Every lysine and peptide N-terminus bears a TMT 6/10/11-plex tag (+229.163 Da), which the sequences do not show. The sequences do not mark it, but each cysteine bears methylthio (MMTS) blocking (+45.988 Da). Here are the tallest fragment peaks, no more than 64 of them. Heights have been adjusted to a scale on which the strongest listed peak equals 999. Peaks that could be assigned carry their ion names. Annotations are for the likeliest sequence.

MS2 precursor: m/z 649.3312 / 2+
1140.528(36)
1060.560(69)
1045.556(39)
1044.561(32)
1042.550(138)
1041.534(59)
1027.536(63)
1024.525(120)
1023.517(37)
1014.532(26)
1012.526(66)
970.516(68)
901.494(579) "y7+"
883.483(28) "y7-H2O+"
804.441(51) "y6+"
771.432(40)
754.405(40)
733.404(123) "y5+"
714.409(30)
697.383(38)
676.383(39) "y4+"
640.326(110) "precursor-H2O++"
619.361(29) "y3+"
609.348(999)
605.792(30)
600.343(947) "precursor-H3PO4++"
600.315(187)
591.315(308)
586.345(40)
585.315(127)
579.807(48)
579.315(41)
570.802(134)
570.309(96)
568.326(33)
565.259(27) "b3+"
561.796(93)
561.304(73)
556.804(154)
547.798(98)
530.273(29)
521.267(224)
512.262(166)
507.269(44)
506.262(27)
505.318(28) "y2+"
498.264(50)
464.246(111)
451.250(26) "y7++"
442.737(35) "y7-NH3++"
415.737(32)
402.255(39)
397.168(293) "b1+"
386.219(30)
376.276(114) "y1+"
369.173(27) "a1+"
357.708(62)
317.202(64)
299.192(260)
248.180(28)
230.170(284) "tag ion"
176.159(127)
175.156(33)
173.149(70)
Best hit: S[Phospho]PAGGNEK, confident, 99%
Mods: phosphorylation on S1; Formula: C46[13C]8H91N12[15N]2O20P; Theoretical neutral mass: 1296.6481 Da; Matched intensity: 37%; Backbone bonds with an ion: 7 of 7; Protein's organism: Mus musculus; Residues whose order the peaks leave open: none

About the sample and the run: Organism of origin: Mus musculus. The sample: strain: C57BL/6J; material: quadriceps muscle; extract: TiO2 phosphopeptide enrichment (acetyl-lysine flow-through); sex: female; mixed groups: young, aged, aged + Corylin, pooled reference. The protease here was trypsin. The data come from Orbitrap Fusion Lumos.